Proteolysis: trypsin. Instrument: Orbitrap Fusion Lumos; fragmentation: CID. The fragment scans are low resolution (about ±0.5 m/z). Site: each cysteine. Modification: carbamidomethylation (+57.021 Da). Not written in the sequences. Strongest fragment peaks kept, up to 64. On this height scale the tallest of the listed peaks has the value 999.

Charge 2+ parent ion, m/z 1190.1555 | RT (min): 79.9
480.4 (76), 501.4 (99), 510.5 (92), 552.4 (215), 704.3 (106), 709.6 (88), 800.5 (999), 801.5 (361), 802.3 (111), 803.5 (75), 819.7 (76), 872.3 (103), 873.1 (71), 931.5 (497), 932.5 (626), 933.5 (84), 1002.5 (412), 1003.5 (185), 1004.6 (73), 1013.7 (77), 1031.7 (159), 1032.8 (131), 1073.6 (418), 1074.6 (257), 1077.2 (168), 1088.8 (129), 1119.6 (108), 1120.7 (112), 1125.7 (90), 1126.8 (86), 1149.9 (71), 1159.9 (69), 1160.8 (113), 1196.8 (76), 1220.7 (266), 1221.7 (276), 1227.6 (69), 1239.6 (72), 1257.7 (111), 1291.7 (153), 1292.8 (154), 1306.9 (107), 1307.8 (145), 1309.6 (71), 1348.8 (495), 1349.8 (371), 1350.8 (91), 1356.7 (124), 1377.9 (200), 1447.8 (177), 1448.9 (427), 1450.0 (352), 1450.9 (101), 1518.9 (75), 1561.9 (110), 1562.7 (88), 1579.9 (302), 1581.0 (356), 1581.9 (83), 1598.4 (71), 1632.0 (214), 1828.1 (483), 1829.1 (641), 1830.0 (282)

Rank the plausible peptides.
1) EVPIIPVAIVGAFAAMPSDSGLPK	99%

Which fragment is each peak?
mz,ion
501.4,y5
800.5,y8
931.5,y9
1002.5,y10
1073.6,y11
1220.7,y12
1291.7,y13
1348.8,y14
1447.8,y15
1632.0,y17
1828.1,y19
1125.7,y23++
552.4,b5
819.7,b8
932.5,b9
1031.7,b10
1088.8,b11
1159.9,b12
1306.9,b13
1377.9,b14
1448.9,b15
1579.9,b16
1013.7,b10-H2O
1561.9,b16-H2O
801.5,y8 iso1
933.5,b9 iso1
1003.5,y10 iso1
1032.8,b10 iso1
1074.6,y11 iso1
1292.8,y13 iso1
1349.8,y14 iso1
1450.0,b15 iso1
1562.7,b16-H2O iso1
1581.0,b16 iso1
1829.1,y19 iso1

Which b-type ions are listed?
b5, b8, b9, b10, b11, b12, b13, b14, b15 and b16.

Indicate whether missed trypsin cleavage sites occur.
None were missed.

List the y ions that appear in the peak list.
y5, y8, y9, y10, y11, y12, y13, y14, y15, y17, y19 and y23.

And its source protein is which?
Acyltransferase (H641_02738, U1FDD0), residues 168 to 191.